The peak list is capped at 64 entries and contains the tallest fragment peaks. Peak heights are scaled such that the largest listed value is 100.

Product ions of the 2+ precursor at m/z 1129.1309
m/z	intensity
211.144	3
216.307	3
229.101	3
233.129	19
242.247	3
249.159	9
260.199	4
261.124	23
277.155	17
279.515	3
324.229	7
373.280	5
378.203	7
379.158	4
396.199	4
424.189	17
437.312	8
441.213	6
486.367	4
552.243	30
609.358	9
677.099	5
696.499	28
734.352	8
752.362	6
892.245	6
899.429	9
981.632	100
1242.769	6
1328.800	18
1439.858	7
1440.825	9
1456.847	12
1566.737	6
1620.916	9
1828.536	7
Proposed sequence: YLTPYYQSLFPSTPILLIK (0.90)
Chemical formula: C112H169N21O28; Matched intensity: 75%; Bonds covered: 8 of 18; From protein: Indole-diterpene biosynthesis protein PaxU (SMACR_08719, A0A8S8ZPL6); Organism: Sordaria macrospora; Observed mass: 2256.247 Da; Residues the ladder does not order: Y1-L2, P4-Q7, S8-F10, P11-T13, P14-I15, I18-K19
Peak assignments:
981.63,y9
552.24,internal PYYQ
696.50,y6
261.12,internal PY
233.13,internal PY-CO
1328.80,y12
424.19,internal PYY
277.16,b2
249.16,a2
609.36,internal PSTPIL
437.31,internal PILL
324.23,internal PIL
1439.86,y13-NH3
378.20,b3
752.36,internal PYYQSL
373.28,y3
486.37,y4
260.20,y2
211.14,internal PI

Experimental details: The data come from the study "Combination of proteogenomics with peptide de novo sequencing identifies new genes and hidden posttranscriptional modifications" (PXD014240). This one is from Sordaria macrospora. The digestion used trypsin.